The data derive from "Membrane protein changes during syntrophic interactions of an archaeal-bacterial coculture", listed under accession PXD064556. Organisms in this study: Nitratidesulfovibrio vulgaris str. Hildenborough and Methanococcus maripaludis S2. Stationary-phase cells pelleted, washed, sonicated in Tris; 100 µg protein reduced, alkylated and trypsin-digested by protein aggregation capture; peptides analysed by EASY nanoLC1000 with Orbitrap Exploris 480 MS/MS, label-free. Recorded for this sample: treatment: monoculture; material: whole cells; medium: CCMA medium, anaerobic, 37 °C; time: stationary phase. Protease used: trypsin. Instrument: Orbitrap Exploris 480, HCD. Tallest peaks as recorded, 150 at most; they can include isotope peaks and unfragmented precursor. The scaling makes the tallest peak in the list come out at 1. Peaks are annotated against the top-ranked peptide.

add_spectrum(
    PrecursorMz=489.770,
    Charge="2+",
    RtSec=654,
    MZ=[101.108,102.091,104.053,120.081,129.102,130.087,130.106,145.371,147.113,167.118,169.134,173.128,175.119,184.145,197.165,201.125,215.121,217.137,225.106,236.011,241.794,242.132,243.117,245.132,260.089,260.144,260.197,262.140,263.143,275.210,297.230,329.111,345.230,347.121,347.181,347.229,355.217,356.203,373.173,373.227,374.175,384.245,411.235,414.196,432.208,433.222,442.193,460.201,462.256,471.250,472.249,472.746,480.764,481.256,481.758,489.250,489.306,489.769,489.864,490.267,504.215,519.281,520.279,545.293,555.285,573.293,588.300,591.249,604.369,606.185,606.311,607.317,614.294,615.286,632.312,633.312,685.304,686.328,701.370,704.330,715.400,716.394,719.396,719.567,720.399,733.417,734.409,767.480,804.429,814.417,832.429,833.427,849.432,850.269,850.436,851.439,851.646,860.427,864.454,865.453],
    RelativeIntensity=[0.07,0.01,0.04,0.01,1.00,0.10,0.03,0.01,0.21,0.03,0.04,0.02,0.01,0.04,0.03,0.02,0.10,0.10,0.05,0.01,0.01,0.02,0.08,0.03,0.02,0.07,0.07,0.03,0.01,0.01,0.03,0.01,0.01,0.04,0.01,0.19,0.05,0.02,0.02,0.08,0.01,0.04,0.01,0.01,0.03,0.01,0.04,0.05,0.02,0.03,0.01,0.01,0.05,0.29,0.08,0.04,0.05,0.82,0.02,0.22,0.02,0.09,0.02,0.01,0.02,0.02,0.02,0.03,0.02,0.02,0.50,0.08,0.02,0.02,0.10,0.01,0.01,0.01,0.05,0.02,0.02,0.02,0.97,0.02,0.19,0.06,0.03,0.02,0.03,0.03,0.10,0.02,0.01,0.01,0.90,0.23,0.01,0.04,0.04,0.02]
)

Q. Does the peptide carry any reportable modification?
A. No modifications to list.

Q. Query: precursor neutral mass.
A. Neutral mass = 2 × (m/z − 1.00728) = 977.525 Da.

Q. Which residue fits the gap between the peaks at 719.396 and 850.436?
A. The two peaks differ by 131.040; this matches methionine (M), residue mass 131.040.

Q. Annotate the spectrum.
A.
147.113 y1
260.197 y2
347.229 y3
462.256 y4
519.281 y5
606.311 y6
719.396 y7
850.436 y8
260.144 b2
373.227 b3
632.312 b6
832.429 b8
129.102 y1-H2O
130.087 y1-NH3
588.300 y6-H2O
242.132 b2-H2O
243.117 b2-NH3
355.217 b3-H2O
356.203 b3-NH3
614.294 b6-H2O
615.286 b6-NH3
814.417 b8-H2O
101.108 a1
345.230 a3
804.429 a8
480.764 precursor-H2O^2
481.256 precursor-NH3^2
489.769 precursor^2
173.128 IS-CO internal
201.125 IS internal
217.137 MI-CO internal
245.132 MI internal
260.089 SGD internal
347.121 SGDS internal
373.173 ISGD internal
104.053 M immonium
130.106 y1-H2O 13C
374.175 ISGD internal 13C
481.758 precursor-NH3^2 13C
490.267 precursor^2 13C
520.279 y5 13C
607.317 y6 13C
633.312 b6 13C
720.399 y7 13C
833.427 b8 13C
851.439 y8 13C

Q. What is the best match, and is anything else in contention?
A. KMISGDSLK
Match probability: 0.99
Lower-ranked matches: none in contention

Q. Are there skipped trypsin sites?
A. 1 left uncut: after K1.

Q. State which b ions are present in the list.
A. b2, b3, b6 and b8.